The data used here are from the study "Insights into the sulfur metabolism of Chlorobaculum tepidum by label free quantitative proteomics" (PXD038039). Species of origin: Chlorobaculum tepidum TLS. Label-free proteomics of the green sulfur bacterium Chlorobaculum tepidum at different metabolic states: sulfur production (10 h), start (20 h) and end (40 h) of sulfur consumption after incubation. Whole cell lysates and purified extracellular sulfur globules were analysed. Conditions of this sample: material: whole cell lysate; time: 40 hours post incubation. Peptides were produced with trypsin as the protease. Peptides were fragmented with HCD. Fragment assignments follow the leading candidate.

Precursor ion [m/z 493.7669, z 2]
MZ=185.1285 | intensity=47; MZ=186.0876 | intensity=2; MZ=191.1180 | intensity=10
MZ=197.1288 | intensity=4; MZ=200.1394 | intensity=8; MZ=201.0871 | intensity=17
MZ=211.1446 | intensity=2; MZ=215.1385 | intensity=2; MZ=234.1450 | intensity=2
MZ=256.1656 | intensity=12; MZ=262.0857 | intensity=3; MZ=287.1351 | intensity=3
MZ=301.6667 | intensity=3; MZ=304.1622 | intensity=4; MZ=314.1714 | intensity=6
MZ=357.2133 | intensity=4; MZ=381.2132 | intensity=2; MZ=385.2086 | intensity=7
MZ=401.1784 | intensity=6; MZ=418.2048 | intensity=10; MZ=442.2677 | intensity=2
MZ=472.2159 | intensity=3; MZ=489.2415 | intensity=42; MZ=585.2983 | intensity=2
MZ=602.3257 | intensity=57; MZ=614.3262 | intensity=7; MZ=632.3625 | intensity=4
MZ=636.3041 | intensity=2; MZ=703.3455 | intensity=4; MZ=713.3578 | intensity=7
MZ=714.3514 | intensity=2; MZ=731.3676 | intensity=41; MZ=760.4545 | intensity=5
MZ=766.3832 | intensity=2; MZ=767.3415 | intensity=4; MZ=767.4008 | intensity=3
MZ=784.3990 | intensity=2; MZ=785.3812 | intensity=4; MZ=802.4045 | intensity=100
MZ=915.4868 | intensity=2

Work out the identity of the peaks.
b2 = 185.1285; int(AN) = 186.0876; int(AE) = 201.0871; b3 = 256.1656; y2-NH3 = 287.1351; y5 2+ = 301.6667; y2 = 304.1622; int(LAE) = 314.1714; a4 = 357.2133; b4 = 385.2086; y3-NH3 = 401.1784; y3 = 418.2048; y4-NH3 = 472.2159; y4 = 489.2415; y5-NH3 = 585.2983; y5 = 602.3257; y6-H2O = 713.3578; y6 = 731.3676; y7-H2O = 784.3990; y7-NH3 = 785.3812; y7 = 802.4045; y8 = 915.4868

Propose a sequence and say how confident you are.
ALAEIANER
Probability correct: 0.99

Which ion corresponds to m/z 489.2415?
m/z 489.2415 is identified as y4, representing the last 4 residues (ANER), charge 1+.

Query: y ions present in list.
y2, y3, y4, y5, y6, y7 and y8.